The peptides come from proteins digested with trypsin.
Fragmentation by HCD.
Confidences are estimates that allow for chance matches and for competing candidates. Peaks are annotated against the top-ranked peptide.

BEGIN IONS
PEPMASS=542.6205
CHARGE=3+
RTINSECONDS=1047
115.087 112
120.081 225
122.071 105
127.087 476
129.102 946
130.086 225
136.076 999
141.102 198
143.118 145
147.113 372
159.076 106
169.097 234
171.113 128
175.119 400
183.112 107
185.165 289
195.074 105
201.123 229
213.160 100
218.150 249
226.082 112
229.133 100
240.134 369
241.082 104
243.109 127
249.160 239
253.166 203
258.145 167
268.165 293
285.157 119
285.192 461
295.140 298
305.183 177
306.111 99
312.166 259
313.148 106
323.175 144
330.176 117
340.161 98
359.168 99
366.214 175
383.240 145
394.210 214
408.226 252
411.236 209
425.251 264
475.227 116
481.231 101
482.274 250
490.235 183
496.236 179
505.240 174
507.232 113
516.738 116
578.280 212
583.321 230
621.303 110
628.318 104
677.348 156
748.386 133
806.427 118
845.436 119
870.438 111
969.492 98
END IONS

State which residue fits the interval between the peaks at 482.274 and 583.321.
Difference 101.047, in line with threonine (T) (residue mass 101.048).

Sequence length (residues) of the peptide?
The peptide is 16 residues long.

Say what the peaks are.
147.11 = y1+, 305.18 = y3+, 578.28 = y6+, 677.35 = y7+, 748.39 = y8+, 845.44 = y9+, 482.27 = b4+, 583.32 = b5+, 129.10 = y1-H2O+, 130.09 = y1-NH3+, 330.18 = y7-H2O++, 621.30 = y13-H2O++, 253.17 = b2-NH3+, 127.09 = b2-NH3++, 175.12 = b3-H2O++, 240.13 = internal VAS-H2O, 258.15 = internal VAS, 268.17 = internal PAV

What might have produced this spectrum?
1. LRPDTPTPAVASDGTK - confident, 99%

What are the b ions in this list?
b4 and b5.

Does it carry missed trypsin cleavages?
Missed sites: 0.